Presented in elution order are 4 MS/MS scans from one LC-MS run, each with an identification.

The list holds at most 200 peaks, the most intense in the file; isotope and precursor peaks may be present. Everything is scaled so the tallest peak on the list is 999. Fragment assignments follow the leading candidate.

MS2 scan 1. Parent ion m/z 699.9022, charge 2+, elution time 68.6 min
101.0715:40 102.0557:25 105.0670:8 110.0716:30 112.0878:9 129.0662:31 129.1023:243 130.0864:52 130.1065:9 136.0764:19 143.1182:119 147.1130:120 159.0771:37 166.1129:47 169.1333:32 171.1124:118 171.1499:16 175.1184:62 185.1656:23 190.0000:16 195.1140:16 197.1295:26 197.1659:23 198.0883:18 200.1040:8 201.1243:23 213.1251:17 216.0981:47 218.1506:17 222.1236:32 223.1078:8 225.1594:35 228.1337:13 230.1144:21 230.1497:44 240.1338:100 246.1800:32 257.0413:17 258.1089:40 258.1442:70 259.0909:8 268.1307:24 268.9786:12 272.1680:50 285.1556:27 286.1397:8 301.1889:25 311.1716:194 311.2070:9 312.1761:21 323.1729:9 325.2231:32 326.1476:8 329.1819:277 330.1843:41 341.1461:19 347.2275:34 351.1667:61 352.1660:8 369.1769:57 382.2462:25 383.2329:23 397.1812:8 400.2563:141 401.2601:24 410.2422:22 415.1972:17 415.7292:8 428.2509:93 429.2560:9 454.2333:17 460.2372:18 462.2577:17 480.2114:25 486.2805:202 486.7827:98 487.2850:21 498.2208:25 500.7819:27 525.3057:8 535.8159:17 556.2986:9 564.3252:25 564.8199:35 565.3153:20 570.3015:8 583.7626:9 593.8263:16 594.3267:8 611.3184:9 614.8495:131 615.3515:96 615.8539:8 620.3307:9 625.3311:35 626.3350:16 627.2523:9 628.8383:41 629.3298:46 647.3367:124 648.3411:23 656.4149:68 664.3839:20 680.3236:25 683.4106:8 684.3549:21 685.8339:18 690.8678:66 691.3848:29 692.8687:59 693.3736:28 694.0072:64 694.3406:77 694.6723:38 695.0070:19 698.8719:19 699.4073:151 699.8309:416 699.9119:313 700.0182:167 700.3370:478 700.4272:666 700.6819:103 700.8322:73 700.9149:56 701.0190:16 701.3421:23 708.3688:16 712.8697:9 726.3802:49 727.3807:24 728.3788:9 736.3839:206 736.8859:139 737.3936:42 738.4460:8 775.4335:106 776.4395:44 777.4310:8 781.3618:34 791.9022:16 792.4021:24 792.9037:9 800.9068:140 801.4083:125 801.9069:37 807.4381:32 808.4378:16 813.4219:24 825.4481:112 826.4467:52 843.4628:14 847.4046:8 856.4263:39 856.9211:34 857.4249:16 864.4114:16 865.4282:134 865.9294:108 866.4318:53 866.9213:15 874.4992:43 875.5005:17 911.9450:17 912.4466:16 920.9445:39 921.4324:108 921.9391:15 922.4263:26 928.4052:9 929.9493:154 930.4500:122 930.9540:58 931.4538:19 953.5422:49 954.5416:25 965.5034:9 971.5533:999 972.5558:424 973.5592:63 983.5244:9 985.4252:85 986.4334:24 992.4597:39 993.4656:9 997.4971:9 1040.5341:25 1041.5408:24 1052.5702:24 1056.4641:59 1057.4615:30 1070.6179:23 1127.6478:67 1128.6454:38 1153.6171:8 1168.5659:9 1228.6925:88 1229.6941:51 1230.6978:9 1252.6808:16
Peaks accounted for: 147.11: y1 +K; 246.18: y2 +V; 347.23: y3 +T; 462.26: y4 +D; 647.34: y6 +GQ; 775.43: y7 +K; 874.50: y8 +V; 971.55: y9 +P; 486.28: y9 2+; 1070.62: y10 +V; 535.82: y10 2+; 1127.65: y11 +G; 564.33: y11 2+; 1228.69: y12 +T; 614.85: y12 2+; 664.38: y13 2+ +V; 171.11: b2 +AV; 329.18: b4 +TG; 428.25: b5 +V; 525.31: b6 +P; 1052.57: b11; 1153.62: b12 +T; 1252.68: b13 +V; 129.10: y1-H2O; 130.09: y1-NH3; 629.33: y6-H2O; 953.54: y9-H2O; 311.17: b4-H2O; 410.24: b5-H2O; 143.12: a2; 301.19: a4; 400.26: a5; 691.38: prec-NH3 2+; 159.08: int. TG; 169.13: int. VP-CO; 197.13: int. VP; 201.12: int. VT; 240.13: int. VTG-H2O; 258.14: int. VTG; 325.22: int. PVK; 382.25: int. PVKG; 625.33: int. PVKGQD; 101.07: immonium Q; 130.11: y1-H2O 13C; 312.18: b4-H2O 13C; 330.18: b4 13C; 401.26: a5 13C; 429.26: b5 13C; 486.78: y9 2+ 13C; 487.29: y9 2+ 13C2; 615.35: y12 2+ 13C; 615.85: y12 2+ 13C2; 626.34: int. PVKGQD 13C; 648.34: y6 13C; 776.44: y7 13C; 875.50: y8 13C; 954.54: y9-H2O 13C; 972.56: y9 13C; 973.56: y9 13C2; 1128.65: y11 13C; 1229.69: y12 13C; 1230.70: y12 13C2
Match: AVTGVPVKGQDTVK
How sure: near certain
Other candidates: none
Modifications: none | Calculated monoisotopic mass: 1397.7878 Da | Source protein: Elafin (PI3, P19957) | Position in protein: 23-36

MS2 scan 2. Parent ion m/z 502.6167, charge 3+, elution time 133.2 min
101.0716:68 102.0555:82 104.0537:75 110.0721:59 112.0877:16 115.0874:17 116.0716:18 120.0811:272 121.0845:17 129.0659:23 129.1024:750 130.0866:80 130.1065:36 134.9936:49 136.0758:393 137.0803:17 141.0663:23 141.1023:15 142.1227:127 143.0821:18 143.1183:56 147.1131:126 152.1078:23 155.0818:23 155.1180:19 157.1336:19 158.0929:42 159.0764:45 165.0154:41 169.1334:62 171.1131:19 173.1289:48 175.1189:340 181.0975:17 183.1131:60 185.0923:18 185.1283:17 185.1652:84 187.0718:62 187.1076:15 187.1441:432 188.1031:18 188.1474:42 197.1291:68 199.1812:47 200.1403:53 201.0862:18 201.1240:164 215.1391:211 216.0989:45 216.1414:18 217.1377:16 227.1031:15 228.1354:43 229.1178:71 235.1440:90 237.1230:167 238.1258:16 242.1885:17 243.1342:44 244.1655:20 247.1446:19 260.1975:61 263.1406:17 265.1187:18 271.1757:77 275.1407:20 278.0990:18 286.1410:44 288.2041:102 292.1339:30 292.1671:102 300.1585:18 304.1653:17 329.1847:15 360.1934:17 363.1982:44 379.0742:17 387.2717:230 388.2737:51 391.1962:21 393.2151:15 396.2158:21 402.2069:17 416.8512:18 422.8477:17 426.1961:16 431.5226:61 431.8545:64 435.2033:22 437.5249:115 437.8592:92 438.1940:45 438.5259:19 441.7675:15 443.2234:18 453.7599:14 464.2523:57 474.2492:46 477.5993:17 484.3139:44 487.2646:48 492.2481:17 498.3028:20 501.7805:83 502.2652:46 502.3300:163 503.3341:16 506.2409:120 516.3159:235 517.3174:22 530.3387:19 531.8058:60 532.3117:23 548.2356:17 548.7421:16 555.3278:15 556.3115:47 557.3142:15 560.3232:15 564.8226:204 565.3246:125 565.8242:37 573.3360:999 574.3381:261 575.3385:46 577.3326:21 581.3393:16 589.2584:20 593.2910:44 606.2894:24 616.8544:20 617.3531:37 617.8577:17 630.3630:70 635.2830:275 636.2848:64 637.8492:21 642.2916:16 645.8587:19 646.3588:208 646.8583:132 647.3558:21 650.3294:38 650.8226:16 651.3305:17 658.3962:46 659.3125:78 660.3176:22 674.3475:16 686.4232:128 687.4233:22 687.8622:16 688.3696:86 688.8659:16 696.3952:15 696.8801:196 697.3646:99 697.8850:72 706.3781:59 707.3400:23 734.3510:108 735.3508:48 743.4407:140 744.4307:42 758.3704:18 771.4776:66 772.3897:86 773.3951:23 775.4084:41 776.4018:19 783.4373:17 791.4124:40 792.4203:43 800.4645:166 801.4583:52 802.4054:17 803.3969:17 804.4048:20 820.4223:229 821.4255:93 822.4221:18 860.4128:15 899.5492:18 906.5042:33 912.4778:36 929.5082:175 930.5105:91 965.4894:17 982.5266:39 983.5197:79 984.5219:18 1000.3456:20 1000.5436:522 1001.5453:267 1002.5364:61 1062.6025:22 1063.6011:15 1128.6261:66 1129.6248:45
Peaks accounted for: 175.12: y1 +R; 288.20: y2 +L; 387.27: y3 +V; 516.32: y4 +E; 573.34: y5 +G; 686.42: y6 +L; 800.46: y7 +N; 929.51: y8 +E; 1000.54: y9 +A; 1128.63: y10 +K; 564.82: y10 2+; 646.36: y11 2+ +Y; 696.88: y12 2+ +T; 215.14: b2 +IT; 577.33: b5 +YKA; 706.38: b6 +E; 820.42: b7 +N; 158.09: y1-NH3; 271.18: y2-NH3; 498.30: y4-H2O; 555.33: y5-H2O; 556.31: y5-NH3; 783.44: y7-NH3; 912.48: y8-NH3; 982.53: y9-H2O; 983.52: y9-NH3; 637.85: y11-NH3 2+; 197.13: b2-H2O; 360.19: b3-H2O; 688.37: b6-H2O; 802.41: b7-H2O; 803.40: b7-NH3; 187.14: a2; 143.12: int. LG-CO; 159.08: int. GE-CO; 171.11: int. LG; 187.07: int. GE; 200.14: int. KA; 201.09: int. AE; 201.12: int. EV-CO; 228.14: int. NL; 229.12: int. EV; 237.12: int. TY-CO; 265.12: int. TY; 286.14: int. GEV; 292.17: int. YK; 300.16: int. LGE; 329.18: int. KAE; 393.22: int. TYK; 443.22: int. KAEN; 464.25: int. TYKA; 492.25: int. YKAE; 102.06: immonium E; 112.09: immonium R-NH3; 136.08: immonium Y; 137.08: immonium Y 13C; 188.15: a2 13C; 216.14: b2 13C; 238.13: int. TY-CO 13C; 388.27: y3 13C; 517.32: y4 13C; 557.31: y5-NH3 13C; 565.32: y10 2+ 13C; 565.82: y10 2+ 13C2; 574.34: y5 13C; 575.34: y5 13C2; 646.86: y11 2+ 13C; 647.36: y11 2+ 13C2; 687.42: y6 13C; 821.43: b7 13C; 822.42: b7 13C2; 930.51: y8 13C; 984.52: y9-NH3 13C; 1001.55: y9 13C; 1129.62: y10 13C
Match: ITYKAENLGEVLR
How sure: near certain
Other candidates: none
Modifications: none | Calculated monoisotopic mass: 1504.8249 Da | Source protein: Transmembrane 9 superfamily member 4 (TM9SF4, Q92544) | Position in protein: 69-81

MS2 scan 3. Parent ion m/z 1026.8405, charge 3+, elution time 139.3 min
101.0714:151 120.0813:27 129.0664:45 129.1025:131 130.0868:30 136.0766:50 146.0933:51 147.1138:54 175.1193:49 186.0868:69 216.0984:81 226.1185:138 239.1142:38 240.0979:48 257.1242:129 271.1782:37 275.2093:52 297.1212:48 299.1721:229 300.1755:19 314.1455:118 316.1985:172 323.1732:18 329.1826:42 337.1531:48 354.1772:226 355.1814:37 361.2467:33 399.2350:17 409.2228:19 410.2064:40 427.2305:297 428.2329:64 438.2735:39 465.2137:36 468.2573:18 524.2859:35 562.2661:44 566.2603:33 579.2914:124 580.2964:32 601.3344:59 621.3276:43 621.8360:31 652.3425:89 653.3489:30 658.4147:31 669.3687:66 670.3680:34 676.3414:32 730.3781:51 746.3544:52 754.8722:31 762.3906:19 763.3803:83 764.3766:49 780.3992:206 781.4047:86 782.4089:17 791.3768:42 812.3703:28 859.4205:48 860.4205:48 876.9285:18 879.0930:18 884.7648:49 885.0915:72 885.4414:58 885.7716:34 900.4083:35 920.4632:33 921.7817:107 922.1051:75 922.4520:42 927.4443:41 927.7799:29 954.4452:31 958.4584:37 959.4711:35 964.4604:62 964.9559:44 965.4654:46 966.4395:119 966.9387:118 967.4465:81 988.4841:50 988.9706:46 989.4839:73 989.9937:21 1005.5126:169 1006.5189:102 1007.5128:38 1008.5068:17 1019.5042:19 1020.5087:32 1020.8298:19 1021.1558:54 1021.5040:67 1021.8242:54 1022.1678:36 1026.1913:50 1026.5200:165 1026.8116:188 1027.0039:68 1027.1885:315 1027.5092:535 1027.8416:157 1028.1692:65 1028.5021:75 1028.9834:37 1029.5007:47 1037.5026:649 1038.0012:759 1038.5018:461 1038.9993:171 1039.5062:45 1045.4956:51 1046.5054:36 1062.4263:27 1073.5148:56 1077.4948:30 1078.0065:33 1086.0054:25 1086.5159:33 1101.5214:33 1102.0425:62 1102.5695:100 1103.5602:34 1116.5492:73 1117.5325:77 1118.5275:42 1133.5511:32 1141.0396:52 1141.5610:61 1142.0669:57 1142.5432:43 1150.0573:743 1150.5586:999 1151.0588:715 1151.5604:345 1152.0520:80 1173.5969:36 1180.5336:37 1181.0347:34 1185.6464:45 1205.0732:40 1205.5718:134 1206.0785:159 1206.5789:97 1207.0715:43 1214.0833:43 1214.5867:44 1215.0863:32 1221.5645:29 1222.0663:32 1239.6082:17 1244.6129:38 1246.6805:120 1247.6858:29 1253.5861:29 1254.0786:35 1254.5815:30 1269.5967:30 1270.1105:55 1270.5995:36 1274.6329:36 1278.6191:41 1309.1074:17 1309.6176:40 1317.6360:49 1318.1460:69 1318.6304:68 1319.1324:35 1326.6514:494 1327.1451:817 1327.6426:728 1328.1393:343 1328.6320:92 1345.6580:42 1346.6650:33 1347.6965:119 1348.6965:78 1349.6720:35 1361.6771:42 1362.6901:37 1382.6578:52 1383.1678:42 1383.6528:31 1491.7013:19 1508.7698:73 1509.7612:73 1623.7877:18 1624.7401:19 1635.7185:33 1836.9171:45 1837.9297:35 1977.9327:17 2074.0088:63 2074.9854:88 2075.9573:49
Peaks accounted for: 147.11: y1 +K; 275.21: y2 +K; 438.27: y3 +Y; 601.33: y4 +Y; 730.38: y5 +E; 859.42: y6 +E; 1045.50: y7 +W; 1116.55: y8 +A; 1244.61: y9 +K; 1345.66: y10 +T; 1508.77: y11 +Y; 754.87: y11 2+; 1623.79: y12 +D; 988.97: y15 2+ +PQQ; 2074.01: y16 +P; 1037.50: y16 2+; 1101.52: y18 2+ +GA; 1150.06: y19 2+ +P; 1214.08: y20 2+ +Q; 1326.65: y22 2+ +PQ; 927.44: y23 3+ +Q; 299.17: b3 +IGQ; 427.23: b4 +Q; 524.29: b5 +P; 652.34: b6 +Q; 780.40: b7 +Q; 1005.51: b10 +PGA; 1102.57: b11 +P; 1239.61: b22 2+; 129.10: y1-H2O; 130.09: y1-NH3; 1491.70: y11-NH3; 746.35: y11-NH3 2+; 1028.98: y16-NH3 2+; 1141.04: y19-H2O 2+; 1141.56: y19-NH3 2+; 1205.07: y20-H2O 2+; 1205.57: y20-NH3 2+; 1269.60: y21-NH3 2+; 1317.64: y22-H2O 2+; 409.22: b4-H2O; 410.21: b4-NH3; 762.39: b7-H2O; 763.38: b7-NH3; 988.48: b10-NH3; 1102.04: b20-NH3 2+; 271.18: a3; 399.24: a4; 1020.83: prec-H2O 3+; 1021.16: prec-NH3 3+; 129.07: int. GA; 186.09: int. GQ; 226.12: int. QP; 257.12: int. QQ; 314.15: int. GQQ; 323.17: int. PPQ; 354.18: int. QQP; 566.26: int. PPQQD; 579.29: int. PQQPGA; 101.07: immonium Q; 136.08: immonium Y; 300.18: b3 13C; 355.18: int. QQP 13C; 428.23: b4 13C; 580.30: int. PQQPGA 13C; 653.35: b6 13C; 764.38: b7-NH3 13C; 781.40: b7 13C; 782.41: b7 13C2; 860.42: y6 13C; 927.78: y23 3+ 13C; 1006.52: b10 13C; 1038.00: y16 2+ 13C; 1038.50: y16 2+ 13C2; 1039.00: y16 2+ 13C3; 1046.51: y7 13C; 1142.07: y19-NH3 2+ 13C; 1150.56: y19 2+ 13C; 1151.06: y19 2+ 13C2; 1151.56: y19 2+ 13C3; 1206.08: y20-NH3 2+ 13C; 1206.58: y20-NH3 2+ 13C2; 1207.07: y20-NH3 2+ 13C3; 1214.59: y20 2+ 13C; 1215.09: y20 2+ 13C2; 1318.15: y22-H2O 2+ 13C; 1327.15: y22 2+ 13C; 1327.64: y22 2+ 13C2; 1328.14: y22 2+ 13C3; 1346.67: y10 13C; 1509.76: y11 13C
Match: IGQQPQQPGAPPQQDYTKAWEEYYKK
How sure: near certain
Other candidates: none
Modifications: none | Calculated monoisotopic mass: 3077.4883 Da | Source protein: Far upstream element-binding protein 2 (KHSRP, Q92945) | Position in protein: 629-654

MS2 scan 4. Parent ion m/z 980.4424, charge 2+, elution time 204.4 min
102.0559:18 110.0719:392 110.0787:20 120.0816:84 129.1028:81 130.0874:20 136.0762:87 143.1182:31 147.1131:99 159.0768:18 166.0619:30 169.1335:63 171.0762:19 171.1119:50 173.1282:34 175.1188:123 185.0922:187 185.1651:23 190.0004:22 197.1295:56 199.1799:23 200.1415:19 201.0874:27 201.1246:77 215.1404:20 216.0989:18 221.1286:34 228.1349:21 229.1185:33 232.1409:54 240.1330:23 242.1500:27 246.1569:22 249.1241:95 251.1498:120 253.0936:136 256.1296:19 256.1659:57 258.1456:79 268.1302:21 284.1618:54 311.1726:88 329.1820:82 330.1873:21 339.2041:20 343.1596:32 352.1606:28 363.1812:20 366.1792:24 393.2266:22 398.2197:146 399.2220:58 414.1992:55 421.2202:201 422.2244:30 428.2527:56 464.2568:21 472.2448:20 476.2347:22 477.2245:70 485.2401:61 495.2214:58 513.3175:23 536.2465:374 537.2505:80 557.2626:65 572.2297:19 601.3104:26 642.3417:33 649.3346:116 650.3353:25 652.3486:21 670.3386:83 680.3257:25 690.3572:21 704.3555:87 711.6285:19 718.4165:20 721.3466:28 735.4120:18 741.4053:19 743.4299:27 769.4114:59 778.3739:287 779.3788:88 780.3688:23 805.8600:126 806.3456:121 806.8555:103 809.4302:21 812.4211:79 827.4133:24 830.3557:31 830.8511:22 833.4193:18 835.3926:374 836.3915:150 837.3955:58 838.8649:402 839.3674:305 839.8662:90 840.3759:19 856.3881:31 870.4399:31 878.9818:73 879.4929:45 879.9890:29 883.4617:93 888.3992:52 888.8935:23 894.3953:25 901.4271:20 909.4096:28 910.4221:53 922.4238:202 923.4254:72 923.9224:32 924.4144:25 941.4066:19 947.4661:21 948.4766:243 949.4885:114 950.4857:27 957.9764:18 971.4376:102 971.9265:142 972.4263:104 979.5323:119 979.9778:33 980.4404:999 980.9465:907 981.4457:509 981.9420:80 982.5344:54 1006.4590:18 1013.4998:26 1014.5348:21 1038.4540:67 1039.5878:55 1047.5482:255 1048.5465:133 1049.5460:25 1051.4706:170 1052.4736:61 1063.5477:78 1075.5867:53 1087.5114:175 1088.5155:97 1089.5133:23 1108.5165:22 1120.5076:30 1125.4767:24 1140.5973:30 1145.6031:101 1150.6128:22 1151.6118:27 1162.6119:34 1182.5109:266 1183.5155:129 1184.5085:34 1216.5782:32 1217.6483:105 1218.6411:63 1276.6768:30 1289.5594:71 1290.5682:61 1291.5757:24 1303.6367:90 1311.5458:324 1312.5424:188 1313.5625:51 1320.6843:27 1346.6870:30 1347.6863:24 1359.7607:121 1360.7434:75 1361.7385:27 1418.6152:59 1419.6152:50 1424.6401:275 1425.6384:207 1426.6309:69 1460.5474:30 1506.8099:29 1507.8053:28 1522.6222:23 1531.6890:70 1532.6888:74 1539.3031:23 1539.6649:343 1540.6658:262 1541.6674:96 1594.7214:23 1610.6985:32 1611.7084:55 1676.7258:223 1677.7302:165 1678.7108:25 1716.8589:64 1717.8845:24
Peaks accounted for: 175.12: y1 +R; 232.14: y2 +G; 363.18: y3 +M; 477.22: y4 +N; 704.36: y6 +NL; 835.39: y7 +M; 922.42: y8 +S; 1051.47: y9 +E; 1182.51: y10 +M; 1311.55: y11 +E; 1424.64: y12 +L; 1539.66: y13 +D; 1676.73: y14 +H; 838.86: y14 2+; 888.40: y15 2+ +V; 185.09: b2 +[+42.0106]-AA; 284.16: b3 +V; 421.22: b4 +H; 536.25: b5 +D; 649.33: b6 +L; 778.37: b7 +E; 909.41: b8 +M; 1038.45: b9 +E; 1522.62: y13-NH3; 830.36: y14-NH3 2+; 256.17: a3; 393.23: a4; 971.44: prec-H2O 2+; 971.93: prec-NH3 2+; 980.44: prec 2+; 143.12: int. AV-CO; 171.11: int. AV; 200.14: int. NL-CO; 201.12: int. DL-CO; 228.13: int. NL; 229.12: int. DL; 253.09: int. HD; 352.16: int. VHD; 366.18: int. HDL; 495.22: int. HDLE; 102.06: immonium E; 110.07: immonium H; 422.22: b4 13C; 537.25: b5 13C; 650.34: b6 13C; 779.38: b7 13C; 830.85: y14-NH3 2+ 13C; 836.39: y7 13C; 837.40: y7 13C2; 839.37: y14 2+ 13C; 839.87: y14 2+ 13C2; 888.89: y15 2+ 13C; 923.43: y8 13C; 972.43: prec-NH3 2+ 13C; 980.95: prec 2+ 13C; 981.45: prec 2+ 13C2; 981.94: prec 2+ 13C3; 1052.47: y9 13C; 1183.52: y10 13C; 1184.51: y10 13C2; 1312.54: y11 13C; 1425.64: y12 13C; 1426.63: y12 13C2; 1540.67: y13 13C; 1541.67: y13 13C2; 1677.73: y14 13C
Match: [+42.0106]-AAVHDLEMESMNLNMGR
How sure: near certain
Other candidates: none
Modifications: acetylation on the N-terminus | Calculated monoisotopic mass: 1958.8649 Da | Source protein: Rhomboid-related protein 2 (RHBDL2, Q9NX52) | Position in protein: 2-18

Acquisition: Origin (species): Homo sapiens. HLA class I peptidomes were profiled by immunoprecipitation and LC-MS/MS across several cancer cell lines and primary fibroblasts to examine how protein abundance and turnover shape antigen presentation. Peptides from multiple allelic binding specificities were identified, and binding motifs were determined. Spectra were acquired by HCD fragmentation.